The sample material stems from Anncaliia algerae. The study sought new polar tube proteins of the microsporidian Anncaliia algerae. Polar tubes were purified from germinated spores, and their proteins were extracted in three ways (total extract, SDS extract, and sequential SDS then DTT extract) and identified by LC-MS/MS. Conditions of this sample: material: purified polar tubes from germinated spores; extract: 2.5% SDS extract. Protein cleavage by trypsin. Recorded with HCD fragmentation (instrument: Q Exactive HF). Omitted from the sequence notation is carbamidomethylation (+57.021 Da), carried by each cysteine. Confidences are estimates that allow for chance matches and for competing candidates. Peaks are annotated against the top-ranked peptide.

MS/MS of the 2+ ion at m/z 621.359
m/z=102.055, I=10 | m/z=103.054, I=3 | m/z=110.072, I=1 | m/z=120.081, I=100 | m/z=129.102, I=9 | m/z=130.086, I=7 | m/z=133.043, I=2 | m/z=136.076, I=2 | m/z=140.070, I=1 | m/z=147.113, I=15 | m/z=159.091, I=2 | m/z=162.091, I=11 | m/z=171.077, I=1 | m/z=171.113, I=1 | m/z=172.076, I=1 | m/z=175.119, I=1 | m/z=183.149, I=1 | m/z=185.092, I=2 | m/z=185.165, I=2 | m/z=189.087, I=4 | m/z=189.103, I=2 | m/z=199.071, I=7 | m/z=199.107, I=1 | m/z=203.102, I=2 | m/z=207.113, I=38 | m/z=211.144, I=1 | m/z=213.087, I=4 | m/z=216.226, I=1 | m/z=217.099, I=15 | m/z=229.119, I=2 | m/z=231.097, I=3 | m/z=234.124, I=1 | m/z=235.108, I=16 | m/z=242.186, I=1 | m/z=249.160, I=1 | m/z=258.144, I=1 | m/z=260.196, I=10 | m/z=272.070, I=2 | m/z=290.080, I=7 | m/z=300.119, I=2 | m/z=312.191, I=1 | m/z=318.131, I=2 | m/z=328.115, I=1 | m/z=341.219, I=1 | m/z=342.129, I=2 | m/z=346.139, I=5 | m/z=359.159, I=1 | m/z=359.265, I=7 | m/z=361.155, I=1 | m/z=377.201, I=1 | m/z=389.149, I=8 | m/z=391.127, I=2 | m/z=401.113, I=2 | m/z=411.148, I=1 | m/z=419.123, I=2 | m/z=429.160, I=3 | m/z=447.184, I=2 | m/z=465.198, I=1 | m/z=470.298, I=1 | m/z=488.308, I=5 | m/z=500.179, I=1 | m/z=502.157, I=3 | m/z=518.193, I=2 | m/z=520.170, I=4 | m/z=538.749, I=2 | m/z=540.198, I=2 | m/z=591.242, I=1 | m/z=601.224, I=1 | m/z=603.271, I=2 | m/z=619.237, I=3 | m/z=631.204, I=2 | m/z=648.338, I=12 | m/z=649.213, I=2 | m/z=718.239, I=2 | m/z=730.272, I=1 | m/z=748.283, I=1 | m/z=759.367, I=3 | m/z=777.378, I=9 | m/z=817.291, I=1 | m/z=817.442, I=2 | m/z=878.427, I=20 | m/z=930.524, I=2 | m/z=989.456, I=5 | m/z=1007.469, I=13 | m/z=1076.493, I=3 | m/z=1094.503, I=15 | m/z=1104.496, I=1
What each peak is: 147.113: y1, 817.442: y7, 930.524: y8, 199.107: b2, 312.191: b3, 129.102: y1-H2O, 130.086: y1-NH3, 258.144: y2-H2O, 171.113: a2, 102.055: imm(E)
Top candidate: TPIIVQTNVEK (high)
Share of listed intensity explained: 11% | Cleavages seen: 4 of 10 | Source protein: Uncharacterized protein (H312_02006, A0A059F0V7) | Protein positions: 118-128 | Taxon: Anncaliia algerae | Measured neutral mass: 1240.703 Da | Order not shown by the fragments: T1-P2, V5-E10